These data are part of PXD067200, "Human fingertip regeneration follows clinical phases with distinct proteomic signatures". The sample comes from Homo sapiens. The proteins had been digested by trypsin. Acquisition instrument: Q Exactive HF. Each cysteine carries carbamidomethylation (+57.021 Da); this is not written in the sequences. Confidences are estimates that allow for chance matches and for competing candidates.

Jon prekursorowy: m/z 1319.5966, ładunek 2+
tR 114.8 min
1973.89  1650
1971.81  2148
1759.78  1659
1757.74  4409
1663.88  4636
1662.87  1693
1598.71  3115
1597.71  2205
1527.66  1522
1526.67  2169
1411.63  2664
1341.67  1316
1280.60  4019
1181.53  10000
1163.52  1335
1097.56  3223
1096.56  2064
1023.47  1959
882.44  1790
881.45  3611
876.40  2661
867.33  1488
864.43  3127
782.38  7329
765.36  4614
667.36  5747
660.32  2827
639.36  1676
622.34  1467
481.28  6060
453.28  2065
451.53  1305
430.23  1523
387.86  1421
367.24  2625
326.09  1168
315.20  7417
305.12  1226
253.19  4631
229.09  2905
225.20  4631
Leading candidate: [Delta:H(2)C(2)]-LLNNWDVCADMVGTFTDTEDPAK
Probability: 90%
Modified residues: an acetaldehyde adduct on the N-terminus
Theoretical neutral mass: 2637.1727 Da
Explained intensity: 77%
Backbone bonds with an ion: 16 of 22
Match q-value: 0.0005
Order taken from the database: L1-L2, G13-T14, T16-D17, T18-E19, P21-K23
Explained peaks: a2 at 225.20; NN internal at 229.09; b2 at 253.19; y3 at 315.20; b3 at 367.24; y4 at 430.23; a4 at 453.28; b4 at 481.28; y6 at 660.32; b5 at 667.36; b6-NH3 at 765.36; b6 at 782.38; b7-NH3 at 864.43; y8 at 876.40; b7 at 881.45; y9 at 1023.47; y11-H2O at 1163.52; y11 at 1181.53; y12 at 1280.60; y13 at 1411.63; y14 at 1526.67; y15 at 1597.71; b14-NH3 at 1598.71; y16 at 1757.74; y18 at 1971.81